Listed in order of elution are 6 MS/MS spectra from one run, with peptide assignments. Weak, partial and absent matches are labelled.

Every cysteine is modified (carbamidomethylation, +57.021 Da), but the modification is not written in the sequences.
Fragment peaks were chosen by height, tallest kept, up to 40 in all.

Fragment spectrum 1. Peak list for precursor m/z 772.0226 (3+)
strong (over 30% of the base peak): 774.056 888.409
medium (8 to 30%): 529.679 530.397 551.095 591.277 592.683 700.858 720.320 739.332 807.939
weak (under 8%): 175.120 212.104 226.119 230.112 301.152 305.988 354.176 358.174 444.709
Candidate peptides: {"ASAAASQPQQQEQTPAEEDTAR": "90%"}
Mods: none
Elemental formula: C92H148N30O40
Explained intensity: 57%
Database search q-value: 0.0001
Fragment ions:
175.120	y1
591.277	y5
720.320	y6
888.409	y8
444.709	y8^2
230.112	b3
301.152	b4
212.104	b3-H2O
354.176	b5-H2O
226.119	int(QP)
358.174	int(AASQ)

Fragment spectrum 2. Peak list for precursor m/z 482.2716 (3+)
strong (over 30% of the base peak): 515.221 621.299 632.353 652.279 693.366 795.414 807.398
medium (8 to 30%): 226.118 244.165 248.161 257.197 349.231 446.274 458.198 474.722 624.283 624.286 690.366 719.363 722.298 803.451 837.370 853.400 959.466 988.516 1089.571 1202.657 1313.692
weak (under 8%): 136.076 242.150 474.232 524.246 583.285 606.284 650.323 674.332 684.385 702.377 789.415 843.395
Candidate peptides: {"LQGSQKIEEAITK": "90%"}
Mods: none
Elemental formula: C62H109N17O22
Explained intensity: 13%
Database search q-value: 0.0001
Fragment ions:
248.161	y2
690.366	y6
803.451	y7
242.150	b2
1313.692	y12-H2O

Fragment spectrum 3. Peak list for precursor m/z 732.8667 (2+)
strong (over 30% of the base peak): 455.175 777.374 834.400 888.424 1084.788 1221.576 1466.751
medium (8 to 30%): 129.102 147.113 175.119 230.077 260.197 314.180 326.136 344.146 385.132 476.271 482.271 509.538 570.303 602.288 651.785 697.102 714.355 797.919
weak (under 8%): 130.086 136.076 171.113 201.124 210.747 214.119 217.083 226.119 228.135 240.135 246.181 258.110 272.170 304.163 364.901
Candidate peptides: {"KNASVMGEAMEAVK": "90%"}
Mods: none
Elemental formula: C60H105N17O21S2
Explained intensity: 31%
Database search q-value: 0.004
Fragment ions:
147.113	y1
246.181	y2
777.374	y7
834.400	y8
314.180	b3
888.424	b9
129.102	y1-H2O
130.086	y1-NH3
226.119	b2-NH3
482.271	b5-H2O
258.110	int(GEA)

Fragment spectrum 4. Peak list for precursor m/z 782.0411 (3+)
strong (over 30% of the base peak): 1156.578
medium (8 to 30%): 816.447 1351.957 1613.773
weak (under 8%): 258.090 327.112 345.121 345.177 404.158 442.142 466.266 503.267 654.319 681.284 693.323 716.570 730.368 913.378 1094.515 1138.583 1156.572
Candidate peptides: {"TAACLVDPCSIPGADGQKPVCK": "60%"}
Fragment ions:
503.267	y4
816.447	y7
1156.578	y11
1613.773	y15
404.158	b4
1138.583	y11-H2O
258.090	int(PC)
327.112	int(PCS-H2O)
345.121	int(PCS)

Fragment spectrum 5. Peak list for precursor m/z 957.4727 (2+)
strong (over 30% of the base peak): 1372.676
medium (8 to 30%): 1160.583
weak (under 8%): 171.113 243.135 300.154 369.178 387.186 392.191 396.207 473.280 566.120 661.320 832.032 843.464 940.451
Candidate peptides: {"GLELEPDSTELQEGLQR": "90%"}
Mods: none
Elemental formula: C80H132N22O32
Explained intensity: 86%
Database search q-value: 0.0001
Fragment ions:
473.280	y4
843.464	y7
1160.583	y10
1372.676	y12
171.113	b2
300.154	b3
243.135	int(LE)

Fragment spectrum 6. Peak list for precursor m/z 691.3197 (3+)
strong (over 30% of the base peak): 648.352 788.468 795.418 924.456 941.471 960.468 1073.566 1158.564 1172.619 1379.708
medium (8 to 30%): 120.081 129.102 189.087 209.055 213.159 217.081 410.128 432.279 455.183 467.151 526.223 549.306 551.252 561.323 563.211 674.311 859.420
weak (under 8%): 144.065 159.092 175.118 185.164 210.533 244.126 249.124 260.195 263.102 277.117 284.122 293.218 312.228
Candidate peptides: {"DTPENNAATSFEFSEATLK": "90%"}
Mods: none
Elemental formula: C89H134N22O35
Explained intensity: 39%
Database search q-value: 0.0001
Fragment ions:
260.195	y2
432.279	y4
561.323	y5
648.352	y6
795.418	y7
924.456	y8
1158.564	y10
217.081	b2
129.102	y1-H2O
189.087	a2
244.126	int(AAT)
455.183	int(PENN)
526.223	int(PENNA)
120.081	imm(F)

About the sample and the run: The origin of the sample is Chlamydomonas reinhardtii. Sample conditions: material: cells, membrane-enriched pellet; treatment: control (UV-B blocked); time: 16 h; medium: High Salt Medium. Proteins were proteolysed with trypsin. Data acquired on Q Exactive HF.